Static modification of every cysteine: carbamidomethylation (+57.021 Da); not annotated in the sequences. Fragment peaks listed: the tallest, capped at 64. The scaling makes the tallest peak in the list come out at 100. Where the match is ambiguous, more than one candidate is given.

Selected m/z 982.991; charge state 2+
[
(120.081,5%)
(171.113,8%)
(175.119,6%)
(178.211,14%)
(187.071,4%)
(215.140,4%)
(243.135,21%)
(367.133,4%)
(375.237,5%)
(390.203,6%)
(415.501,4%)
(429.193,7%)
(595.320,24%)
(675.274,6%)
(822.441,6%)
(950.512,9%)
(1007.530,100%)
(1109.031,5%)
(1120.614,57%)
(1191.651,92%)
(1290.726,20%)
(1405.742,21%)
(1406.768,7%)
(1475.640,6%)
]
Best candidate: VAEEMDVALGQQVGYSIR, probability 0.99
Formula: C84H137N23O29S | Calculated monoisotopic mass: 1963.9673 Da | Cleavages seen: 12 of 17 | Precursor neutral mass: 1963.967 Da | Order taken from the database: V1-A2, Q12-V13, G14-Y15, S16-I17
Annotation: 175.12 -> y1 +R, 375.24 -> y3 +SI, 595.32 -> y5 +GY, 822.44 -> y7 +QV, 950.51 -> y8 +Q, 1007.53 -> y9 +G, 1120.61 -> y10 +L, 1191.65 -> y11 +A, 1290.73 -> y12 +V, 1405.74 -> y13 +D, 171.11 -> b2 +VA, 429.19 -> b4 +EE, 675.27 -> b6 +MD

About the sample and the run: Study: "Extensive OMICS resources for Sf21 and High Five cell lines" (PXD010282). The study covers Spodoptera frugiperda and Trichoplusia ni. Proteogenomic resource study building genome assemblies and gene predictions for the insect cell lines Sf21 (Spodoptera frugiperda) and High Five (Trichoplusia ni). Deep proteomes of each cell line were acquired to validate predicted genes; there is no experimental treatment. Experimental condition: strain: High Five; material: cells; extract: tryptic peptides, high pH reversed-phase prefractionated; method: MaxQuant Andromeda peak list, HCD FTMS. Digestion enzyme: trypsin. Charge deconvolution was applied to those fragments whose charge was readable.